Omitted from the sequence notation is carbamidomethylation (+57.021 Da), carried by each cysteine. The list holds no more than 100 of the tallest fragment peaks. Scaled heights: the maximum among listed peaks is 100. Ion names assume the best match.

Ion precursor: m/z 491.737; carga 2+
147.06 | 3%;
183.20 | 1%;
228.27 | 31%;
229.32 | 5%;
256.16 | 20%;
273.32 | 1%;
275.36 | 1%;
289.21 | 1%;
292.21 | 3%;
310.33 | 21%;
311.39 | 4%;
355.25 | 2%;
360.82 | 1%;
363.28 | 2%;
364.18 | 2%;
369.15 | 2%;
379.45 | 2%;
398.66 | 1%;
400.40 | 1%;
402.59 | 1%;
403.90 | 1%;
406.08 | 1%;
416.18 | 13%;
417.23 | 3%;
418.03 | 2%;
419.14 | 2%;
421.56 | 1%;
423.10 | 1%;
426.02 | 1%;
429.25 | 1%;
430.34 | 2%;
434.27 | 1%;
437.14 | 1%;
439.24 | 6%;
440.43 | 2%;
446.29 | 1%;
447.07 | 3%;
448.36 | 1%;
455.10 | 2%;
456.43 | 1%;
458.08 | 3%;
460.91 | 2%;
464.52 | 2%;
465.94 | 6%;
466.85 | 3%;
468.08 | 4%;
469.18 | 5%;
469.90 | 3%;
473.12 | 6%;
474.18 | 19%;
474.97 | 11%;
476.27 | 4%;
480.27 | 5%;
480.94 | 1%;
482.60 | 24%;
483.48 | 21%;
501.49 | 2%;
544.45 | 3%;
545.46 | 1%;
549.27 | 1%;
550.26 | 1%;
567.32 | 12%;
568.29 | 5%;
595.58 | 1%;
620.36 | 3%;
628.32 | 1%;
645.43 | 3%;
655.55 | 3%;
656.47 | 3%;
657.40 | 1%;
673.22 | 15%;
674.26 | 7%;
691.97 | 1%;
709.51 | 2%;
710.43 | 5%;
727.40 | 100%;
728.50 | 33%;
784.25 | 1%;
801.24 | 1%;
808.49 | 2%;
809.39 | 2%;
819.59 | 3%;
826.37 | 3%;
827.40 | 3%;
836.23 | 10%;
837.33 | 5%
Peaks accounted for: y_1 (147.06) | y_2 (310.33) | y_3 (439.24) | y_4 (567.32) | y_5 (727.40) | y_6 (826.37) | b_2 (256.16) | b_3 (416.18) | b_4 (544.45) | b_5 (673.22) | b_6 (836.23) | y_2-H2O (292.21) | a_2 (228.27) | p-H2O^2 (482.60) | b_3 13C (417.23) | y_3 13C (440.43) | b_4 13C (545.46) | y_4 13C (568.29) | b_5 13C (674.26) | y_5 13C (728.50) | b_6 13C (837.33)
Possible peptides:
- [Formyl]-KVCQEYK	highly likely
Elemental formula: C42H67N11O14S
Theoretical neutral mass: 981.4590 Da
Cleavages seen: 6 of 6
Measured neutral mass: 981.459 Da
Residues the ladder does not order: none

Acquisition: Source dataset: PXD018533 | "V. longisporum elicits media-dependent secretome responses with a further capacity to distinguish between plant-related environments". The sample was sourced from Verticillium longisporum. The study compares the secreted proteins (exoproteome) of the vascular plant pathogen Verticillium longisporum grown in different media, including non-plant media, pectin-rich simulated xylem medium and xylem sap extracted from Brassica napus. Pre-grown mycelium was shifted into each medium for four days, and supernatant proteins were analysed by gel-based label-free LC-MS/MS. Experimental condition: strain: Vl43; material: culture supernatant (exoproteome); medium: simulated xylem medium; time: 4 days in test medium after 4 days pre-culture. The sample was digested using trypsin. MS instrument: LTQ Orbitrap Velos | fragmentation: CID. Fragments were measured at unit resolution, so match them within 0.5 m/z.